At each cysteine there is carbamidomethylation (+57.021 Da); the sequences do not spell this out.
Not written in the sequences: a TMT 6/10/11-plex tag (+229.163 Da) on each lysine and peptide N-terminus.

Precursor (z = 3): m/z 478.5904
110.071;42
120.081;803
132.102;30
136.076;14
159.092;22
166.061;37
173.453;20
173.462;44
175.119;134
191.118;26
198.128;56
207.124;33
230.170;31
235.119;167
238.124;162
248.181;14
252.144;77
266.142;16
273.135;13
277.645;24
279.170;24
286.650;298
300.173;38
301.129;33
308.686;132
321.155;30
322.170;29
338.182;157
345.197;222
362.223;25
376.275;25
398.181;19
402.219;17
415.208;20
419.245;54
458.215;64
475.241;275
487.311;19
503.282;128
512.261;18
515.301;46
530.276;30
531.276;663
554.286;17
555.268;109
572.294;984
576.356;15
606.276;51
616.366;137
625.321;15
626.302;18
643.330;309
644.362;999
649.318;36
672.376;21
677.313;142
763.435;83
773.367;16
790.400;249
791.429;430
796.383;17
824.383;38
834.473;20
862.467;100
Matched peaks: [(110.071, "immonium H"), (120.081, "immonium F"), (136.076, "immonium Y"), (159.092, "immonium W"), (175.119, "y_1"), (207.124, "PH-CO internal"), (230.170, "tag ion"), (235.119, "PH internal"), (238.124, "y_3^2+"), (273.135, "HY-CO internal"), (286.650, "y_4^2+"), (300.173, "WL internal"), (301.129, "HY internal"), (321.155, "y_2-NH3"), (322.170, "y_5^2+"), (338.182, "y_2"), (345.197, "b_1"), (398.181, "PHY internal"), (458.215, "y_3-NH3"), (475.241, "y_3"), (503.282, "a_2"), (531.276, "b_2"), (554.286, "y_4-H2O"), (555.268, "y_4-NH3"), (572.294, "y_4"), (616.366, "a_3"), (626.302, "y_5-NH3"), (643.330, "y_5"), (644.362, "b_3"), (763.435, "a_4"), (773.367, "y_6-NH3"), (790.400, "y_6"), (791.429, "b_4"), (834.473, "a_5"), (862.467, "b_5")]
Possible peptides:
#1 DWLFAPHYR (prob. 99%)
Mods: only the fixed ones | Chemical formula: C67[13C]4H97N16[15N]O15 | Calculated monoisotopic mass: 1432.7455 Da | Precursor mass error: +2.7 ppm | Share of listed intensity explained: 86% | Bond coverage: 8 of 8 | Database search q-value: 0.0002 | Protein match: 26S proteasome non-ATPase regulatory subunit 6 (PSMD6, Q15008) | Species: Homo sapiens | Measured neutral mass: 1432.749 Da | Stretches of unproven order: none

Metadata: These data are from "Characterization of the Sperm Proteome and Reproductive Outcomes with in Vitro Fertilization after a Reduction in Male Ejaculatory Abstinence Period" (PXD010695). The sample material stems from Homo sapiens. Sample details: material: sperm from semen; clinical group: normal. Peptides were produced with trypsin as the protease. The instrument in this experiment was Orbitrap Fusion; ions were fragmented by HCD.